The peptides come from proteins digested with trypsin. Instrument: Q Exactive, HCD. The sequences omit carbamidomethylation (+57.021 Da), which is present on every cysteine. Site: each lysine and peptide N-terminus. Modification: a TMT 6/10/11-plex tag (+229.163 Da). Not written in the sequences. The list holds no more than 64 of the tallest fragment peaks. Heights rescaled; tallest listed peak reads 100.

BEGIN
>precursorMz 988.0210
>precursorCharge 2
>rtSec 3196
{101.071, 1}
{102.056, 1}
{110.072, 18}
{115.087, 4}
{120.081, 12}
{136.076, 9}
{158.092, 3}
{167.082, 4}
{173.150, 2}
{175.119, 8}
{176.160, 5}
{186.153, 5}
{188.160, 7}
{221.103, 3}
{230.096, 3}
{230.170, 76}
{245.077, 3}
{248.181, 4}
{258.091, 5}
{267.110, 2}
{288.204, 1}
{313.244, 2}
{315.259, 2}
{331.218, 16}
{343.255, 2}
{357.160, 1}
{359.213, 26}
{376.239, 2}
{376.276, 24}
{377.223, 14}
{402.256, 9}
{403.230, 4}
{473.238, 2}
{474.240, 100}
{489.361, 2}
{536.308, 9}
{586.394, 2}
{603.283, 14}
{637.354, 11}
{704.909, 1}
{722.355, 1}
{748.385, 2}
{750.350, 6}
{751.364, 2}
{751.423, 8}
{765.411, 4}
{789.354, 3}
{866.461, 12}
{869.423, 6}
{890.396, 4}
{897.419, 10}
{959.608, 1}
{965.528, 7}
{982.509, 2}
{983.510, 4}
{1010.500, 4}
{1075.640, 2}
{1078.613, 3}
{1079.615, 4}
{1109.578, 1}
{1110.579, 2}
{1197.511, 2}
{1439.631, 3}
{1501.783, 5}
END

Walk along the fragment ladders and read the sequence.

The neutral mass calculated from the precursor m/z 988.0210 and charge 2+ is 1974.027 Da.

In the y series, reading runs from the C-terminus and begins at water plus a proton (19.018):
y1 376.276: +357.258 = K(+229.16)
y2 536.308: +160.032 = C(+57.02)
y3 637.354: +101.046 = T
y4 765.411: +128.057 = Q
y5 866.461: +101.050 = T
y6 965.528: +99.067 = V
y7 1078.613: +113.085 = L/I
y(n) 1501.783: +423.170 = a gap that this step does not resolve
Beyond the last y ion, up to the whole peptide (MH+): 473.25 = maybe D + E, or M(+15.99) + P, after taking off the terminal +229.16; order not shown

Series: b; read from: N-terminus; start: a proton (1.007):
b1 359.213: +358.206 = E with the terminal +229.16
b2 474.240: +115.027 = a mass that would fit D
b3 603.283: +129.043 = E
b4 750.350: +147.067 = F
b5 897.419: +147.069 = F
b6 1010.500: +113.081 = L/I
b7 1109.578: +99.078 = V

Together the steps give E[115.027]EFFLVTQTCK, with each open stretch written as its mass. Each L may be isoleucine.

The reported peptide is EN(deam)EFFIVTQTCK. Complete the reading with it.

115.027 Da is N(deam), whose residues add up to 115.027.
Total: 1974.017 Da calculated, 1974.027 Da from the precursor.

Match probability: 0.99
Ions assigned: 376.276 is y1 | 536.308 is y2 | 637.354 is y3 | 765.411 is y4 | 866.461 is y5 | 965.528 is y6 | 1078.613 is y7 | 1501.783 is y10 | 359.213 is b1 | 474.240 is b2 | 603.283 is b3 | 750.350 is b4 | 897.419 is b5 | 1010.500 is b6 | 1109.578 is b7 | 748.385 is y4-NH3 | 331.218 is a1 | 722.355 is a4 | 869.423 is a5 | 982.509 is a6 | 245.077 is int. N(deam)E | 101.071 is Q immonium | 102.056 is E immonium | 120.081 is F immonium | 230.170 is tag ion | 1079.615 is y7 iso1 | 1110.579 is b7 iso1